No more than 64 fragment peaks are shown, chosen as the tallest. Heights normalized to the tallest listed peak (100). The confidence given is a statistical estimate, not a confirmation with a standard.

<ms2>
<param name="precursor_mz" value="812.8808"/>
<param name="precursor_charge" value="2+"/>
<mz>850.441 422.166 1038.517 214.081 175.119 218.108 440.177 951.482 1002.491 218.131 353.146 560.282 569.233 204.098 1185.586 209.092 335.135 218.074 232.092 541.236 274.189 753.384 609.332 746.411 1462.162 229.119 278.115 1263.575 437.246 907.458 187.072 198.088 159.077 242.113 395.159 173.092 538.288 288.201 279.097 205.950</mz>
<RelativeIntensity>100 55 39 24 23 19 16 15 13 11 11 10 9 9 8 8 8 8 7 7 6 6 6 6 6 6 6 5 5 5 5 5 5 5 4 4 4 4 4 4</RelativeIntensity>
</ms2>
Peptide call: [Gln->pyro-Glu]-QPSGSFSTPGSATYVR
Confidence in the match: 99%
Mods: cyclisation to pyroglutamate on the N-terminus | Elemental formula: C71H105N19O25 | Mass error: -3.6 ppm | Bond coverage: 12 of 15 | Organism: Homo sapiens
Fragment ions:
m/z 159.077: SA internal
m/z 173.092: AT internal
m/z 175.119: y1
m/z 209.092: b2
m/z 214.081: SGS-H2O internal
m/z 232.092: SGS internal
m/z 242.113: PSG internal
m/z 274.189: y2
m/z 278.115: b3-H2O
m/z 279.097: b3-NH3
m/z 335.135: b4-H2O
m/z 353.146: b4
m/z 422.166: b5-H2O
m/z 437.246: y3
m/z 440.177: b5
m/z 538.288: y4
m/z 569.233: b6-H2O
m/z 609.332: y5
m/z 753.384: y7
m/z 850.441: y8
m/z 951.482: y9
m/z 1038.517: y10
m/z 1185.586: y11

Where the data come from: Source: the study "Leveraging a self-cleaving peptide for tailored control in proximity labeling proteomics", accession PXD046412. Organism: Homo sapiens. Sample details: material: cells; extract: streptavidin pull-down of biotinylated proteins. For digestion, trypsin was used. Mass spectrometer used: Q Exactive HF. The software merged each recognised isotope cluster into one peak at charge 1.